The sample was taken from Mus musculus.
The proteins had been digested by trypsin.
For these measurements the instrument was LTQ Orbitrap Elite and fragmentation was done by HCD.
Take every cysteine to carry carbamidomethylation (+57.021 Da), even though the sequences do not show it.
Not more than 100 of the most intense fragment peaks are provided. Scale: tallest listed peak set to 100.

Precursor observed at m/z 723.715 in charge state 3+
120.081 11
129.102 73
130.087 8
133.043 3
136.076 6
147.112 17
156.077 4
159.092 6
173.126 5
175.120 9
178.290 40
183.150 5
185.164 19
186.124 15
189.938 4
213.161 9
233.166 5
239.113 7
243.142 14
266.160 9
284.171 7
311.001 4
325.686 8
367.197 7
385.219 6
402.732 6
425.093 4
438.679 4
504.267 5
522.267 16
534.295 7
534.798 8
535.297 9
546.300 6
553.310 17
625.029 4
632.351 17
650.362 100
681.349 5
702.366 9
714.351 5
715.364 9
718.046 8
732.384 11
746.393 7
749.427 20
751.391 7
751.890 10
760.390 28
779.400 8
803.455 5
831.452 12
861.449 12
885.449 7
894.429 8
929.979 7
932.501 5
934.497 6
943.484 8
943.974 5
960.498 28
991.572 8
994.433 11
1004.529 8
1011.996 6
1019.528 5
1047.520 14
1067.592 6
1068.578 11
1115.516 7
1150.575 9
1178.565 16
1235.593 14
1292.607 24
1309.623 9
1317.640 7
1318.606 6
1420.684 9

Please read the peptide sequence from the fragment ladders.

The precursor ion (m/z 723.715, charge 3+) has a neutral mass of 2168.123 Da.

The y ions, taken from the C-terminus, build up from water plus a proton (19.018):
y1 147.112: +128.094 = K
y2 284.171: +137.059 = H
y3 385.219: +101.048 = T
y5 553.310: +168.091 = a gap, perhaps A + P
y6 650.362: +97.052 = P
y7 749.427: +99.065 = V
y? 991.572: +242.145 = a gap, perhaps E + L/I, or K + N
From: last y ion; to: whole peptide (MH+); difference: 1177.56 = a gap that this step does not resolve

b ions, from the N-terminus, starting at a proton (1.007):
b? 546.300: +545.293 = a gap that this step does not resolve
b? 732.384: +186.084 = W
b? 831.452: +99.068 = V
b? 960.498: +129.046 = E
b? 1047.520: +87.022 = S
b? 1178.565: +131.045 = M
b? 1235.593: +57.028 = G
b? 1292.607: +57.014 = G
b? 1420.684: +128.077 = K

Reading, N- to C-terminus: [545.293]WVESMGGKVP[168.091]THK (unresolved stretches are given as masses).

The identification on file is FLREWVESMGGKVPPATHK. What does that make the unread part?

FLRE weighs 545.296, for the gap of 545.293.
PA weighs 168.090, for the gap of 168.091.
The whole peptide comes to 2168.120 Da, against 2168.123 measured.

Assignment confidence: confident
Peak annotations: 147.112 [y1] | 284.171 [y2] | 385.219 [y3] | 553.310 [y5] | 650.362 [y6] | 325.686 [y6++] | 749.427 [y7] | 991.572 [y10] | 546.300 [b4] | 732.384 [b5] | 831.452 [b6] | 960.498 [b7] | 1047.520 [b8] | 1178.565 [b9] | 1235.593 [b10] | 1292.607 [b11] | 1420.684 [b12] | 760.390 [b13++] | 943.484 [b17++] | 1011.996 [b18++] | 129.102 [y1-H2O] | 130.087 [y1-NH3] | 266.160 [y2-H2O] | 535.297 [y5-H2O] | 632.351 [y6-H2O] | 715.364 [b5-NH3] | 751.391 [b13-H2O++] | 751.890 [b13-NH3++] | 934.497 [b17-H2O++] | 233.166 [a2] | 803.455 [a6] | 932.501 [a7] | 1019.528 [a8] | 1150.575 [a9] | 718.046 [prec-NH3+++] | 186.124 [internal-GK] | 239.113 [internal-TH] | 367.197 [internal-PPAT] | 120.081 [F immonium] | 159.092 [W immonium]